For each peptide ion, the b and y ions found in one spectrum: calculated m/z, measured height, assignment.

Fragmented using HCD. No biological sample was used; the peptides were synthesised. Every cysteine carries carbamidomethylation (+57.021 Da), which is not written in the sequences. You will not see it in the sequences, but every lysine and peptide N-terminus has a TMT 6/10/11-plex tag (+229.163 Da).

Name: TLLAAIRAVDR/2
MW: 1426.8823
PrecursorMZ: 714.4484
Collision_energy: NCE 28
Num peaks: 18
175.12 549 y1
290.15 10 y2
331.22 90 b1
444.30 80 b2
460.25 40 y4
484.83 20 b7^2+
549.34 10 y10^2+
557.39 90 b3
569.88 30 b9^2+
627.39 999 b10^2+
628.42 60 b4
699.46 80 b5
812.54 30 b6
871.51 20 y8
968.65 20 b7
984.59 20 y9
1138.75 20 b9
1253.78 559 b10

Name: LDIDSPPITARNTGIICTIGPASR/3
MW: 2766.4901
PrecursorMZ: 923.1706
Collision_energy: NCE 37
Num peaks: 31
175.12 208 y1
343.25 208 b1
430.24 83 y4
458.28 500 b2
487.26 166 y5
571.37 83 b3
600.35 83 y6
686.39 708 b4
701.39 42 y7
704.90 83 b11^2+
773.42 291 b5
840.96 83 b14^2+
861.42 125 y8
897.50 166 b15^2+
949.52 42 y18^2+
954.04 83 b16^2+
974.51 83 y9
998.04 250 y19^2+
1034.06 42 b17^2+
1041.56 999 y20^2+
1080.61 83 b8
1084.58 42 b18^2+
1099.07 83 y21^2+
1141.12 42 b19^2+
1144.61 83 y11
1155.62 250 y22^2+
1169.64 83 b20^2+
1213.13 125 y23^2+
1245.66 42 y12
1297.20 42 b23^2+
1359.70 42 y13

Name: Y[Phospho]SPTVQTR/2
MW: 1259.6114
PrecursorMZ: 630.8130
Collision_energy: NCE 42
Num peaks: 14
175.12 999 y1
276.17 250 y2
404.23 280 y3
473.20 450 b1
503.29 220 y4
560.23 509 b2
604.34 60 y5
657.28 40 b3
701.39 340 y6
758.33 450 b4
788.43 280 y7
857.40 240 b5
985.46 100 b6
1086.51 160 b7

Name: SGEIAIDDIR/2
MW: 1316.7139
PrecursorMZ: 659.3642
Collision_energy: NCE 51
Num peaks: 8
175.12 969 y1
288.20 999 y2
317.20 110 b1
374.22 140 b2
403.23 50 y3
503.27 759 b3
616.35 230 b4
687.39 110 b5

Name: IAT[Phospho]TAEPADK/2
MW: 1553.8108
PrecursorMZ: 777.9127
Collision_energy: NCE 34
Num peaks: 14
343.25 519 b1
376.28 999 y1
414.29 360 b2
491.30 110 y2
562.34 50 y3
659.39 959 y4
696.35 20 b4
767.39 40 b5
788.44 160 y5
859.47 130 y6
896.43 110 b6
960.52 240 y7
1179.55 40 b9
1212.57 20 y9

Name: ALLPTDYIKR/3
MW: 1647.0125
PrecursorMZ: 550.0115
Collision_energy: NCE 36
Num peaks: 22
175.12 160 y1
266.69 10 y2^2+
301.21 110 b1
323.23 20 y3^2+
404.77 999 y4^2+
414.29 220 b2
462.28 30 y5^2+
527.38 390 b3
532.38 10 y2
561.33 170 y7^2+
617.87 90 y8^2+
674.41 90 y9^2+
725.48 20 b5
737.46 110 b9^2+
808.52 30 y4
840.50 300 b6
923.55 10 y5
1003.57 30 b7
1024.60 10 y6
1116.65 10 b8
1121.65 160 y7
1234.74 10 y8

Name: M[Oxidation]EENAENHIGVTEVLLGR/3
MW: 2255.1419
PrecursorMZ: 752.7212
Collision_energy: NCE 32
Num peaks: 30
175.12 40 y1
232.14 40 y2
345.22 40 y3
377.21 10 b1
458.31 40 y4
506.25 10 b2
557.38 70 y5
597.35 130 y11^2+
600.76 659 b8^2+
635.29 40 b3
654.38 60 y12^2+
657.30 180 b9^2+
685.81 110 b10^2+
686.42 50 y6
735.35 70 b11^2+
749.33 50 b4
754.41 10 y14^2+
785.87 10 b12^2+
787.47 210 y7
811.44 10 y15^2+
820.37 60 b5
850.39 40 b13^2+
899.93 30 b14^2+
943.56 999 y9
949.41 100 b6
956.47 20 b15^2+
1056.64 270 y10
1063.46 270 b7
1193.70 30 y11
1307.74 10 y12